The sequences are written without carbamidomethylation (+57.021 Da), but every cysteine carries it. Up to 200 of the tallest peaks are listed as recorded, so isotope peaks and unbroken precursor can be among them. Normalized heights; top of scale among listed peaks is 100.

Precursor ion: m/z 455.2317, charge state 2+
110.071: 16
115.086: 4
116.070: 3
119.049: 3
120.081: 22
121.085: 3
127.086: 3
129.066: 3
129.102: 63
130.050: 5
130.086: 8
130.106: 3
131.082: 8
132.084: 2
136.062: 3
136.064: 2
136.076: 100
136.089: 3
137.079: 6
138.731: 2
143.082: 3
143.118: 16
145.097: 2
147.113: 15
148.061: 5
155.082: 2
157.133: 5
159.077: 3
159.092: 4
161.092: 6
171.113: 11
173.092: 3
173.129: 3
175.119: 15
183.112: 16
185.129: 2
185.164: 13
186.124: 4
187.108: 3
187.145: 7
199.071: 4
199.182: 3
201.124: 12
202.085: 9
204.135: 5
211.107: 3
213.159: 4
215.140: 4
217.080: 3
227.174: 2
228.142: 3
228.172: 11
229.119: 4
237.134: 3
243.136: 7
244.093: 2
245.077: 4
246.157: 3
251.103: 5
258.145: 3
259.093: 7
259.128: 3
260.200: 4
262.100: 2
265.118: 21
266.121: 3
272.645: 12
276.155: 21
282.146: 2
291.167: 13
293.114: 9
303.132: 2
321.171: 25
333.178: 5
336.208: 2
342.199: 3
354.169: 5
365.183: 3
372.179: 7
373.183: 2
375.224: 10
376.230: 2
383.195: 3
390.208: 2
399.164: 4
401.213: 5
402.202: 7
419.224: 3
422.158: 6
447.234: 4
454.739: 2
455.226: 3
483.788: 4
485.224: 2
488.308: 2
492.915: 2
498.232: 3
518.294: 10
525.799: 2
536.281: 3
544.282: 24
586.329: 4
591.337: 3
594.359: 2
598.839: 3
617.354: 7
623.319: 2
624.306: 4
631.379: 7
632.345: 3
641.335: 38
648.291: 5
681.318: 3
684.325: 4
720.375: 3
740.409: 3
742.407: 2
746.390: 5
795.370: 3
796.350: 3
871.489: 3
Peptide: YEEIVKE, probability 75%
What each peak is: {"130.050": "y1-H2O", "136.076": "imm. Y", "137.079": "imm. Y isotope", "148.061": "y1", "258.145": "y2-H2O", "259.128": "y2-NH3", "265.118": "a2", "266.121": "a2 isotope", "276.155": "y2", "293.114": "b2", "354.169": "internal EEI-H2O", "365.183": "y6-NH3++", "372.179": "internal EEI", "373.183": "internal EEI isotope", "375.224": "y3", "376.230": "y3 isotope", "422.158": "b3", "488.308": "y4", "617.354": "y5", "746.390": "y6"}

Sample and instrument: Origin (species): Homo sapiens. Sample details: material: urine; method: Orbitrap Exploris 480, FAIMS 3 compensation voltages, 180 min gradient. Peptides were produced with trypsin as the protease. The experiment used HCD for fragmentation.